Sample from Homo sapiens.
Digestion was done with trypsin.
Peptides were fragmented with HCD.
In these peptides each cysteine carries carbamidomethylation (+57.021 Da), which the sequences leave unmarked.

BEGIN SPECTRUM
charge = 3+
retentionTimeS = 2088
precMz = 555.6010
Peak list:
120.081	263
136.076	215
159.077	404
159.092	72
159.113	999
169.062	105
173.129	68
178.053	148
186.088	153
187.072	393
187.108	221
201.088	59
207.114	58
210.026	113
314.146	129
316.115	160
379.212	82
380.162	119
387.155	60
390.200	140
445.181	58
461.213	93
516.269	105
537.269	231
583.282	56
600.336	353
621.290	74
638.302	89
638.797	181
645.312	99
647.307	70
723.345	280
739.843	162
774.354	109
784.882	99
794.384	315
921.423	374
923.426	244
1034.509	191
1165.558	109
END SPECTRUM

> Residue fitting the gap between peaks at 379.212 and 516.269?
The peaks are 137.057 apart, matching histidine (H) with residue mass 137.059.

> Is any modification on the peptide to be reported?
Nope.

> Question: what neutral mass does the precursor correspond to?
The value is 1663.781 Da, the product of (m/z − 1.00728) and 3.

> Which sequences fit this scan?
SVGQQMIFEEHGFR (prob. 99%)

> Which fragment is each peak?
120.081 → imm. F
159.113 → a2
186.088 → int. GQ
187.108 → b2
314.146 → int. GQQ
379.212 → y3
390.200 → int. IFE
461.213 → y7(2+)
516.269 → y4
583.282 → y9(2+)
638.302 → y10-H2O(2+)
638.797 → y10-NH3(2+)
645.312 → y5
647.307 → y10(2+)
739.843 → y12(2+)
774.354 → y6
921.423 → y7
1034.509 → y8
1165.558 → y9

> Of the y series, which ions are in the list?
y3, y4, y5, y6, y7, y8, y9, y10 and y12.

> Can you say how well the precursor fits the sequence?
Theoretical m/z 555.5998; mass error +2.1 ppm.